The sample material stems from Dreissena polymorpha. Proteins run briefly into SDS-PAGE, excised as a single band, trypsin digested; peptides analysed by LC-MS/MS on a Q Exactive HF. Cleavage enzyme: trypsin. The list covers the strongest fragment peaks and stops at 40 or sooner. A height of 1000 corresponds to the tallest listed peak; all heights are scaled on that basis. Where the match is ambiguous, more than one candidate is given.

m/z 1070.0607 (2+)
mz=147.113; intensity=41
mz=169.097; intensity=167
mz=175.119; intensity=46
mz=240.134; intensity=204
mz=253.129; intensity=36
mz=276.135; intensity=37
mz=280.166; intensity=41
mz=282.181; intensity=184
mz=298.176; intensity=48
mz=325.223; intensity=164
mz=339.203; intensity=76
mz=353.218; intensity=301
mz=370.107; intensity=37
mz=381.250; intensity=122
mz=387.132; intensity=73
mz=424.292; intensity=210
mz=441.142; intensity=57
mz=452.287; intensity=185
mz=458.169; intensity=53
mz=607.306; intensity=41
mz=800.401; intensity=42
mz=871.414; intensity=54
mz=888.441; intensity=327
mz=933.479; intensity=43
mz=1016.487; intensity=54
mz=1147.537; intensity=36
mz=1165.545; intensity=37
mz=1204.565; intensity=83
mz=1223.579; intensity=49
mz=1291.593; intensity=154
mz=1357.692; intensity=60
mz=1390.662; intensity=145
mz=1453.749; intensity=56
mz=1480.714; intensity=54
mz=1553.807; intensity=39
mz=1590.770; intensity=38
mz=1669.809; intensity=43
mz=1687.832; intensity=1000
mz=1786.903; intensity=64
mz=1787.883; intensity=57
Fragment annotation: 169.097: b2, 175.119: y1, 240.134: b3, 280.166: VPT-18 internal, 282.181: PAL internal, 298.176: VPT internal, 325.223: a4, 353.218: b4, 381.250: PALV internal, 424.292: a5, 452.287: b5, 607.306: y5, 871.414: y8-17, 888.441: y8, 1147.537: y10, 1204.565: y11, 1291.593: y12, 1390.662: y13, 1590.770: y15, 1669.809: y16-18, 1687.832: y16, 1786.903: y17
Match: APALVPTVVSGMQPPSPMFGR [confident]
Molecular formula: C96H155N25O26S2
Matched intensity: 80%
Bond coverage: 12 of 20
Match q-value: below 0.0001
Protein: Uncharacterized protein (DPMN_091589, A0A9D4R041)
Residues: 693-713
Residues whose order the peaks leave open: A1-P2, T7-V8, M12-Q13, P14-S16, P17-G20